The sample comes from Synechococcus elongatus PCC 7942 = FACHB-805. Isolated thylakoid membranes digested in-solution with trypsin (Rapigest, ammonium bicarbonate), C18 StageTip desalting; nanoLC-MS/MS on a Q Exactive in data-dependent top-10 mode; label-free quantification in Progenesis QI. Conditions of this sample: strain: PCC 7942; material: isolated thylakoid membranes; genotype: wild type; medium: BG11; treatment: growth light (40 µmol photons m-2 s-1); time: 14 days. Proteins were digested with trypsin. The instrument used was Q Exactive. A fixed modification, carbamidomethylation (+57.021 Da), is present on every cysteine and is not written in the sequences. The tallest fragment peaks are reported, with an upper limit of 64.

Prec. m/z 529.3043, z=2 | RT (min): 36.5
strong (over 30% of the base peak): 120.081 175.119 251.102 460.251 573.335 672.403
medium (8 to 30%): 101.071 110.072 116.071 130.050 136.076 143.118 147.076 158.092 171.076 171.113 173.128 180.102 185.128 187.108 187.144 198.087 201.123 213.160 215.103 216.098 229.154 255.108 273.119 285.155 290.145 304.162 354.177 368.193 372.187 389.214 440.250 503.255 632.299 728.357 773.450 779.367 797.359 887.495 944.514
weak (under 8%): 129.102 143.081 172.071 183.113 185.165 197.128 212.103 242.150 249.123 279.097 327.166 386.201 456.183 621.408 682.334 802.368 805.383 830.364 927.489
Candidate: LGNTVIAVDR
Assignment confidence: near certain
Modifications: none
Explained intensity: 56%
Bond coverage: 9 of 9
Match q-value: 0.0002
Observed mass: 1056.594 Da
Marked peaks: {"a2": 143.118, "y1-NH3": 158.092, "b2": 171.113, "internal GN": 172.071, "internal TV-CO": 173.128, "y1": 175.119, "internal TV-H2O": 183.113, "internal IA": 185.128, "internal VI-CO": 185.165, "internal VD-CO": 187.108, "internal NT-H2O": 198.087, "internal TV": 201.123, "internal VI": 213.160, "internal VD": 215.103, "internal NT": 216.098, "y2-NH3": 273.119, "b3": 285.155, "y2": 290.145, "b4-H2O": 368.193, "y3-NH3": 372.187, "b4": 386.201, "y3": 389.214, "y4": 460.251, "y5": 573.335, "y6": 672.403, "y7": 773.450, "y8": 887.495, "y9-NH3": 927.489, "y9": 944.514}